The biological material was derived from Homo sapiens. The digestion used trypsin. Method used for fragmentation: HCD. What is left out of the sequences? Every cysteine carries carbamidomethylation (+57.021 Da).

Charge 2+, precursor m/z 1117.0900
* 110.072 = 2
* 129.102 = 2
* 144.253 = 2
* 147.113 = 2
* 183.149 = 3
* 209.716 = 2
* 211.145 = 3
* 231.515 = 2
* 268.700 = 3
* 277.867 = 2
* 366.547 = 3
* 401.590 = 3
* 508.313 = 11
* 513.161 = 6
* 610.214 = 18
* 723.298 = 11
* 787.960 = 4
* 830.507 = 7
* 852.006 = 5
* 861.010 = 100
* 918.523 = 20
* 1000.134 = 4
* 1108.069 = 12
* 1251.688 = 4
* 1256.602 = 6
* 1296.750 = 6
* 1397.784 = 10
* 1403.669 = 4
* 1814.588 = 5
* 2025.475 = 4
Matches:
- [Gln->pyro-Glu]-QNGDDPLLTYRFPPKFTLK | confident, 99%
Modifications: cyclisation to pyroglutamate on the N-terminus; Elemental formula: C105H157N25O29; Monoisotopic mass: 2232.1579 Da; Matched intensity: 85%; Backbone bonds with an ion: 10 of 18; Protein match: Prelamin-A/C (LMNA, P02545); Position in protein: 472-490; Stretches of unproven order: Q1-D4, Y10-R11, P13-K15, F16-L18
Fragment assignments: y1 = 147.113, y4 = 508.313, y7 = 830.507, y10 = 1296.750, y11 = 1397.784, y14^2+ = 861.010, y15^2+ = 918.523, b5 = 513.161, b6 = 610.214, b7 = 723.298, b11 = 1256.602, b12 = 1403.669, y1-18 = 129.102, y14-18^2+ = 852.006, prec-18^2+ = 1108.069, internal PL-28 = 183.149, internal PL = 211.145